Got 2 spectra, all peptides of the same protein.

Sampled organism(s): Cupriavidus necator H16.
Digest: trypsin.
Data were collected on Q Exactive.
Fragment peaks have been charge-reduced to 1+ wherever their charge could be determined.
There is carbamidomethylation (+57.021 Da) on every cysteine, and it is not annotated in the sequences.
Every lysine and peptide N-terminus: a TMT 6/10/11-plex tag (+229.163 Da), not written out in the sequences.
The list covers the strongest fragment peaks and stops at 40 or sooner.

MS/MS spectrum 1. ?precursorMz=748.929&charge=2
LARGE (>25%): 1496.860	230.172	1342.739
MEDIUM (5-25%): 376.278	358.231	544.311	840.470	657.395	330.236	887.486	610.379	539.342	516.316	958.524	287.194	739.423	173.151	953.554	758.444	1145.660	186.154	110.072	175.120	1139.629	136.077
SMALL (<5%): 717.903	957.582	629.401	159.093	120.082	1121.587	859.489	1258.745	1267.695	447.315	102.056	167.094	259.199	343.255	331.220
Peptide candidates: {"GAWLTEAYK": "confident"}
Marked peaks: 1496.860 (precursor), 230.172 (cleaved tag), 376.278 (y1), 358.231 (b2), 544.311 (b3), 840.470 (y5), 657.395 (b4), 330.236 (a2), 887.486 (b6), 610.379 (y3), 539.342 (y2), 516.316 (a3), 958.524 (b7), 287.194 (b1), 739.423 (y4), 953.554 (y6), 758.444 (b5), 1139.629 (y7), 136.077 (immonium Y), 629.401 (a4), 159.093 (immonium W), 1121.587 (b8), 859.489 (a6), 102.056 (immonium E), 259.199 (a1)

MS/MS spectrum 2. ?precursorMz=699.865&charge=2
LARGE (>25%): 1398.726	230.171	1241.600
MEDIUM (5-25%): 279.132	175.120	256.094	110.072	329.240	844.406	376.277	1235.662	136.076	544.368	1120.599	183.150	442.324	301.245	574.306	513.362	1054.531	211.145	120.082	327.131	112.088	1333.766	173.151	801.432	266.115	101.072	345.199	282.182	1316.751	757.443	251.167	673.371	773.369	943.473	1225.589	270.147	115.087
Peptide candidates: {"DQTVQYRPY": "confident"}
Marked peaks: 1398.726 (precursor), 230.171 (cleaved tag), 279.132 (y2), 136.076 (immonium Y), 1120.599 (b7), 574.306 (b3), 1054.531 (y8), 112.088 (immonium R-NH3), 801.432 (b5), 101.072 (immonium Q), 345.199 (b1), 673.371 (b4)

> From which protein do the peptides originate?
ABC transporter substrate-binding protein (ttg2D, Q0K680).

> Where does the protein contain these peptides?
DQTVQYRPY (118-126), GAWLTEAYK (170-178).

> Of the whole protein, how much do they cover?
Coverage 9% (18/209 residues).